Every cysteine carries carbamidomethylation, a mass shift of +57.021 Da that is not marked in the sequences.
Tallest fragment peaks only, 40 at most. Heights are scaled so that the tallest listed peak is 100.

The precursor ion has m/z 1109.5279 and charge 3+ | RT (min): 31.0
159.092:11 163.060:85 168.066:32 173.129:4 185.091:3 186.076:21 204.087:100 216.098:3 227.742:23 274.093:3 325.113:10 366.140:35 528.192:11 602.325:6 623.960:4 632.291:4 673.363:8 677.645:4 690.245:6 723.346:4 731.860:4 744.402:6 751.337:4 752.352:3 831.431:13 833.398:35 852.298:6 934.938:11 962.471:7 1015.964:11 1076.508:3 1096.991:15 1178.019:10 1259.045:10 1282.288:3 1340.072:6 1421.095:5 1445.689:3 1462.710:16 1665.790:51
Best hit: none found

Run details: Protease for the digest: trypsin. Fragmentation method: HCD.